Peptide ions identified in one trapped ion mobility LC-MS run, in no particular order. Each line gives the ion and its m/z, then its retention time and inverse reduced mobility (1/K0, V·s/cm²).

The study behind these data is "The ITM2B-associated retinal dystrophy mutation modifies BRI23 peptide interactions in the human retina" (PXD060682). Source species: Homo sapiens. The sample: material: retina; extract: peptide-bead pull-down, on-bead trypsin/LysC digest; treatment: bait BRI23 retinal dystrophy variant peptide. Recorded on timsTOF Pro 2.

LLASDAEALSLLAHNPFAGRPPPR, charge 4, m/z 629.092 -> 1/K0 0.944, RT 40.7 min
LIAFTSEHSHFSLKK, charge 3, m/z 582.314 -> 1/K0 0.857, RT 20.4 min
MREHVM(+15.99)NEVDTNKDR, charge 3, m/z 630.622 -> 1/K0 0.901, RT 7.7 min
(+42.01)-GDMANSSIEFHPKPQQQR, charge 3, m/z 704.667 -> 1/K0 0.919, RT 19.1 min
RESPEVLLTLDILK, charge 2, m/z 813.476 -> 1/K0 1.084, RT 40.7 min
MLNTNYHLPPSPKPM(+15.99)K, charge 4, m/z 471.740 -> 1/K0 0.819, RT 20.1 min
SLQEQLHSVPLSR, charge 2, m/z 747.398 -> 1/K0 1.058, RT 22.0 min
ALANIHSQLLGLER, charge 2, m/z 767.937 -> 1/K0 1.081, RT 29.3 min
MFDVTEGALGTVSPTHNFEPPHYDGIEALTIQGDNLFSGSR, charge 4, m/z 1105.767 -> 1/K0 1.199, RT 41.8 min
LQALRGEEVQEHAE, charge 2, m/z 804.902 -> 1/K0 1.062, RT 12.7 min
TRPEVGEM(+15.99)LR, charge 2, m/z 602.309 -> 1/K0 0.929, RT 15.8 min
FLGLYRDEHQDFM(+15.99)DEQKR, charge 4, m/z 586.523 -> 1/K0 0.858, RT 24.2 min
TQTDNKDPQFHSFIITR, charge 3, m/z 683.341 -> 1/K0 0.910, RT 23.8 min
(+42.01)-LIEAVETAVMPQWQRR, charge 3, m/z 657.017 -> 1/K0 0.957, RT 28.3 min
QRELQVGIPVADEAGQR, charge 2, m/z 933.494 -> 1/K0 1.144, RT 23.2 min
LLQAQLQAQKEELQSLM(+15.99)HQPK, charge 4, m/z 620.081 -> 1/K0 0.908, RT 33.2 min
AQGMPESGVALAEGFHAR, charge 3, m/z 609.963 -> 1/K0 0.953, RT 28.6 min
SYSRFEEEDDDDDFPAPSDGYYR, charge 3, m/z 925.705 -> 1/K0 0.966, RT 26.0 min
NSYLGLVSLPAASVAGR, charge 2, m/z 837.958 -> 1/K0 1.091, RT 37.5 min
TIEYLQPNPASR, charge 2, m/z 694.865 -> 1/K0 0.992, RT 20.4 min
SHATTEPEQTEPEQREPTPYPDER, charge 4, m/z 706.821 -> 1/K0 0.930, RT 11.5 min
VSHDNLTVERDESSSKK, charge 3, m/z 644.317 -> 1/K0 0.879, RT 6.5 min
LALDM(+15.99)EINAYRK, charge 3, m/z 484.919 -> 1/K0 0.784, RT 28.5 min
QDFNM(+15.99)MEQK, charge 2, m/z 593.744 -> 1/K0 0.911, RT 17.3 min
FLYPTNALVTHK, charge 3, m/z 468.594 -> 1/K0 0.798, RT 26.9 min
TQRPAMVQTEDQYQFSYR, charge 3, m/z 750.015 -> 1/K0 0.924, RT 22.5 min
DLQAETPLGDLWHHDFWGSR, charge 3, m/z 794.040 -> 1/K0 0.985, RT 41.0 min
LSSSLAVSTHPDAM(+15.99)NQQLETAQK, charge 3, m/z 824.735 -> 1/K0 0.976, RT 22.2 min
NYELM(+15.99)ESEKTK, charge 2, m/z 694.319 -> 1/K0 1.017, RT 12.8 min
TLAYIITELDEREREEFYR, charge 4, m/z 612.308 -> 1/K0 0.872, RT 40.0 min
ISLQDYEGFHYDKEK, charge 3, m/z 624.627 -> 1/K0 0.892, RT 25.2 min
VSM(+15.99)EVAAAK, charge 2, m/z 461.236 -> 1/K0 0.834, RT 12.0 min
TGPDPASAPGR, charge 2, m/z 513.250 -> 1/K0 0.800, RT 7.7 min
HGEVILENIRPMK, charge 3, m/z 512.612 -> 1/K0 0.837, RT 22.3 min
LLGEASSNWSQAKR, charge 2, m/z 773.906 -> 1/K0 1.057, RT 11.6 min
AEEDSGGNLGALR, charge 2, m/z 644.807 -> 1/K0 0.941, RT 14.6 min
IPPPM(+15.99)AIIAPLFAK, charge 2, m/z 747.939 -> 1/K0 1.070, RT 41.9 min
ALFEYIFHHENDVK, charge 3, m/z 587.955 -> 1/K0 0.865, RT 33.5 min
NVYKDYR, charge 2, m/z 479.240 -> 1/K0 0.832, RT 7.4 min
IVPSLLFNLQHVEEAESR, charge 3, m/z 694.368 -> 1/K0 0.958, RT 39.7 min
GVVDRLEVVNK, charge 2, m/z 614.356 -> 1/K0 0.949, RT 18.3 min
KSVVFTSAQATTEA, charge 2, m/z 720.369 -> 1/K0 1.008, RT 16.7 min
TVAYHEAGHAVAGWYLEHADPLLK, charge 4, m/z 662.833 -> 1/K0 0.973, RT 32.7 min
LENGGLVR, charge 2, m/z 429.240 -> 1/K0 0.790, RT 14.0 min
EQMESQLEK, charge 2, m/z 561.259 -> 1/K0 0.883, RT 12.8 min
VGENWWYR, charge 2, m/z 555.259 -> 1/K0 0.880, RT 29.0 min
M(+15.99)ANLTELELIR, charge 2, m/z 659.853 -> 1/K0 0.959, RT 36.4 min
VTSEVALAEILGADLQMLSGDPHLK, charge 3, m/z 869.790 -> 1/K0 1.132, RT 42.4 min
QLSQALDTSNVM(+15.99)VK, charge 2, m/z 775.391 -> 1/K0 1.056, RT 24.1 min
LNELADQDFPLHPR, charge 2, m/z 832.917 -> 1/K0 1.137, RT 28.0 min
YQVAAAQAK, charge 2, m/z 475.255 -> 1/K0 0.823, RT 8.4 min
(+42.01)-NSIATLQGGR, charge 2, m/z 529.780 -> 1/K0 0.850, RT 11.6 min
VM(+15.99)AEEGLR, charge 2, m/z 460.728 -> 1/K0 0.818, RT 11.4 min
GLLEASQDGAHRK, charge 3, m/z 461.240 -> 1/K0 0.757, RT 8.8 min
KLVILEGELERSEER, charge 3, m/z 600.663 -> 1/K0 0.905, RT 24.4 min
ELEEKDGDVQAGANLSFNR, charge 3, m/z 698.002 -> 1/K0 0.968, RT 20.6 min
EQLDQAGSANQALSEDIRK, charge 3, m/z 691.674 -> 1/K0 0.980, RT 19.0 min